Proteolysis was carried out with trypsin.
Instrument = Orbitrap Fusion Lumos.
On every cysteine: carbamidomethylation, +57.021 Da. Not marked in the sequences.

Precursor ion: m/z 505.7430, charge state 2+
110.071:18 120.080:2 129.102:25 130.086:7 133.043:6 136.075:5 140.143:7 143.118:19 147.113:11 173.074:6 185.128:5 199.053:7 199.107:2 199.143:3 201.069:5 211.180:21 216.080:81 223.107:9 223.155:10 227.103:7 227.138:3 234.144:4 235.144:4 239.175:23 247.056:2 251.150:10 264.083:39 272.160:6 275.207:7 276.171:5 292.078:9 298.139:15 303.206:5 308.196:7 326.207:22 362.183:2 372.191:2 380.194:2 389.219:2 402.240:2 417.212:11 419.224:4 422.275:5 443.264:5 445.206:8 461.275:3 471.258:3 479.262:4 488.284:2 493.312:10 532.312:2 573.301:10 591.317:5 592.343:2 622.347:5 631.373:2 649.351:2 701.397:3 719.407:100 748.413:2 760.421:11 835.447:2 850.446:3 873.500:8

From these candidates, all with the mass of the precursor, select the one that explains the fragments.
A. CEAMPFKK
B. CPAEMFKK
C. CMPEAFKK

C fits best. Matching b and y ions: 4 for A, 4 for B and 7 for C.

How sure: 99%
Matched peaks: 120.08 [imm. F] | 129.10 [y1-H2O] | 130.09 [y1-NH3] | 133.04 [a1] | 147.11 [y1] | 264.08 [a2] | 275.21 [y2] | 292.08 [b2] | 298.14 [internal-PEA] | 417.21 [y7-NH3 2+] | 422.28 [y3] | 445.21 [internal-PEAF] | 493.31 [y4] | 573.30 [internal-PEAFK] | 701.40 [y6-H2O] | 719.41 [y6] | 850.45 [y7]